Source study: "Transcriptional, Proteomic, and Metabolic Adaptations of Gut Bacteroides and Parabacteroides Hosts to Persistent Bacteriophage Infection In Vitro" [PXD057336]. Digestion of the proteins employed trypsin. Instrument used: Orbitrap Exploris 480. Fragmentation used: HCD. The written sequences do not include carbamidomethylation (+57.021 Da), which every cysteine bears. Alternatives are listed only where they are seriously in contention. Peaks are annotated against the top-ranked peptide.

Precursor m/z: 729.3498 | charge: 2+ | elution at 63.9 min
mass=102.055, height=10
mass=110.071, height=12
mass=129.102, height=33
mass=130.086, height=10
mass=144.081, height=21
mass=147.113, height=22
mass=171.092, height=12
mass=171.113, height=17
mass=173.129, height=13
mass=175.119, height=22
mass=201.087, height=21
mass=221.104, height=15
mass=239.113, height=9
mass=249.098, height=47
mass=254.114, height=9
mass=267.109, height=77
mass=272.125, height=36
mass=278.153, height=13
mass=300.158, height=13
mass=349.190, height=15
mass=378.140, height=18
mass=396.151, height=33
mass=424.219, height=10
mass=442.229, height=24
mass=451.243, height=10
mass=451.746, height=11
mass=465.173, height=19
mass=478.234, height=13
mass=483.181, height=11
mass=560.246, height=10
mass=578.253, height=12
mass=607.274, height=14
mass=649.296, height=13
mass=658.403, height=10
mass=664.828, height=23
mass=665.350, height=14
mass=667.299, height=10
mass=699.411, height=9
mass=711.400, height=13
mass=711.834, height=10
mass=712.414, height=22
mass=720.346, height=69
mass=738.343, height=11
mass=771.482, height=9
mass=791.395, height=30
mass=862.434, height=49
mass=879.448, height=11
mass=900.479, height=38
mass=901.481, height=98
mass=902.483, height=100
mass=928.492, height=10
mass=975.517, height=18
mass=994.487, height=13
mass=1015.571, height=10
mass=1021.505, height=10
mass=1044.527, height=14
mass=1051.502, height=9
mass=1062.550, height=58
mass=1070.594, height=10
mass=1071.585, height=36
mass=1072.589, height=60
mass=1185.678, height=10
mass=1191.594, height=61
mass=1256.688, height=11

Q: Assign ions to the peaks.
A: y1 147.113 | y2 278.153 | y3 349.190 | y4 478.234 | y5 607.274 | y7 791.395 | y8 862.434 | y9 975.517 | y10 1062.550 | y11 1191.594 | y12 2+ 664.828 | b2 267.109 | b3 396.151 | b4 483.181 | b6 667.299 | b7 738.343 | y1-H2O 129.102 | y1-NH3 130.086 | b2-H2O 249.098 | b3-H2O 378.140 | b4-H2O 465.173 | b5-H2O 578.253 | b6-H2O 649.296 | a1 102.055 | a2 239.113 | internal-EA 201.087 | imm(H) 110.071

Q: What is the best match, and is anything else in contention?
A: EHESLAALEEAMK, almost certain